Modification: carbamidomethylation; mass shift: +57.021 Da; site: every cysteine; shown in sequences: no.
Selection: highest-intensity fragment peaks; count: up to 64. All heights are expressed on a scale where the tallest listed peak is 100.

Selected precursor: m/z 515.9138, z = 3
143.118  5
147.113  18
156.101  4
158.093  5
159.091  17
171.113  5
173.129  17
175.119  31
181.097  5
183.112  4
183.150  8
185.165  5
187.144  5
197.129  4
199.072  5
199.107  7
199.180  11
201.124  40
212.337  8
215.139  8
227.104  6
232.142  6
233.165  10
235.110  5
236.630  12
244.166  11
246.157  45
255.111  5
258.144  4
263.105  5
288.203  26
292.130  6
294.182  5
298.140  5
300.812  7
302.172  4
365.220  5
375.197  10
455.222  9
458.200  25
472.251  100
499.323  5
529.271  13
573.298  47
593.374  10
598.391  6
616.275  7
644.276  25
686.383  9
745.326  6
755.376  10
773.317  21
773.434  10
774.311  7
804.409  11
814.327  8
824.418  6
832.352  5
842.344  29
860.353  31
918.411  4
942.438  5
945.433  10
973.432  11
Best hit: DRGEWESLTPEAR
Probability: 99%
Modifications: none
Error: -1.5 ppm
Intensity explained: 67%
Cleavages seen: 9 of 12
Protein: Ubiquitin conjugation factor E4 A (Ube4a, Q6P7A2)
Residues: 817-829
Protein's organism: Rattus norvegicus
Stretches of unproven order: D1-E4
Peak annotations:
ion	m/z
y1-NH3	158.09
immonium W	159.09
internal-TP-CO	171.11
internal-SL-CO	173.13
y1	175.12
internal-TP-H2O	181.10
internal-SL-H2O	183.11
internal-LT-CO	187.14
internal-LT-H2O	197.13
internal-TP	199.11
internal-SL	201.12
internal-LT	215.14
internal-PE	227.10
y4++	236.63
y2	246.16
b2-NH3	255.11
internal-PEA	298.14
internal-SLT	302.17
y3	375.20
y4-NH3	455.22
b4	458.20
y4	472.25
y5	573.30
b5	644.28
y6	686.38
a6	745.33
b6	773.32
b7-H2O	842.34
b7	860.35
b8	973.43

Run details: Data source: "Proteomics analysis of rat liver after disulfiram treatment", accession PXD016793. Origin (species): Rattus norvegicus. The sample: strain: Sprague-Dawley; material: liver; treatment: none (standard diet alone); dose: 0 mg/kg body weight; medium: standard diet; time: 12 weeks. The peptides come from proteins digested with trypsin. Spectra were acquired by HCD fragmentation; the instrument was Q Exactive.